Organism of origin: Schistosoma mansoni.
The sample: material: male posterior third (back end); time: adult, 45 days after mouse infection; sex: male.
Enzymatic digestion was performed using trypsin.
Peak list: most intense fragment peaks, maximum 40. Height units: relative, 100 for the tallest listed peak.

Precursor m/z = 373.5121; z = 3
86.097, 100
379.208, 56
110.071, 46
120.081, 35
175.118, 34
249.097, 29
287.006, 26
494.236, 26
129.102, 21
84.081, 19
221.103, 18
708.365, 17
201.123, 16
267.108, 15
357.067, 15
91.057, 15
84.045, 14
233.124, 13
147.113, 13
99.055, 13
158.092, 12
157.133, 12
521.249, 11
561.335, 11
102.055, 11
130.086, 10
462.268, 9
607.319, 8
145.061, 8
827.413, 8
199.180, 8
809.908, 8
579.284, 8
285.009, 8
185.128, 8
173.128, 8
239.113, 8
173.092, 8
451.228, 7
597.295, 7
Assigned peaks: imm. E-H2O = 84.045, imm. L/I = 86.097, imm. E = 102.055, imm. H = 110.071, imm. F = 120.081, b2 = 145.061, y1-NH3 = 158.092, y1 = 175.118, internal HT-H2O = 221.103, internal HT = 239.113, internal EH-H2O = 249.097, internal EH = 267.108, y3 = 379.208, y4 = 494.236, y5 = 607.319, y6 = 708.365, y7-H2O = 827.413
Call: GSEHTIDGFR, very strong
Formula: C47H71N15O17
Calculated monoisotopic mass: 1117.5152 Da
Mass error: -0.7 ppm
Matched intensity: 62%
Backbone bonds with an ion: 6 of 9
Neutral mass: 1117.514 Da
Order taken from the database: G1-S2, E3-H4, G8-F9